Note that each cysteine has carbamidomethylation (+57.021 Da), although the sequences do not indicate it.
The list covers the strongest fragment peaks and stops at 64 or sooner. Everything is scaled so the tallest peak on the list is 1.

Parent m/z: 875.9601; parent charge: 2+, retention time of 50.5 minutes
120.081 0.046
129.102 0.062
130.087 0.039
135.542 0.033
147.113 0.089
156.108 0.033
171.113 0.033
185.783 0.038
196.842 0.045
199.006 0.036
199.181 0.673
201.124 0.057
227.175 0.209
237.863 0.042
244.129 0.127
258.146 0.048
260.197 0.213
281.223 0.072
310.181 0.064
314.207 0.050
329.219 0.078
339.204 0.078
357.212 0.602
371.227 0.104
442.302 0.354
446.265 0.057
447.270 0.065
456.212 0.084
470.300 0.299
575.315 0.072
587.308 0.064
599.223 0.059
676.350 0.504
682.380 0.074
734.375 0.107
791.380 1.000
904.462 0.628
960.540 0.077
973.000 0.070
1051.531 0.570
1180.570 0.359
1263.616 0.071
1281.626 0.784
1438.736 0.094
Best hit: LISGVTEFLN[+0.9840]TEGELK, firm, 99%
Explained intensity: 86%; Bonds covered: 12 of 15; Protein: Thyrotropin-releasing hormone-degrading ectoenzyme (TRHDE, Q9UKU6)
Marked peaks:
120.081 0.046 imm. F
129.102 0.062 y1-H2O
130.087 0.039 y1-NH3
135.542 0.033 unknown
147.113 0.089 y1
156.108 0.033 unknown
171.113 0.033 unknown
185.783 0.038 unknown
196.842 0.045 unknown
199.006 0.036 unknown
199.181 0.673 a2
201.124 0.057 IS internal
227.175 0.209 b2
237.863 0.042 unknown
244.129 0.127 SGV internal
258.146 0.048 ISG internal
260.197 0.213 y2
281.223 0.072 unknown
310.181 0.064 unknown
314.207 0.050 b3
329.219 0.078 unknown
339.204 0.078 unknown
357.212 0.602 ISGV internal
371.227 0.104 b4
442.302 0.354 a5
446.265 0.057 y4
447.270 0.065 unknown
456.212 0.084 unknown
470.300 0.299 b5
575.315 0.072 unknown
587.308 0.064 unknown
599.223 0.059 unknown
676.350 0.504 y6
682.380 0.074 b7-H2O
734.375 0.107 unknown
791.380 1.000 y7
904.462 0.628 y8
960.540 0.077 b9
973.000 0.070 unknown
1051.531 0.570 y9
1180.570 0.359 y10
1263.616 0.071 y11-H2O
1281.626 0.784 y11
1438.736 0.094 unknown

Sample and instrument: organism=Homo sapiens. Proteins were subjected to digestion with trypsin. Fragmentation used: HCD.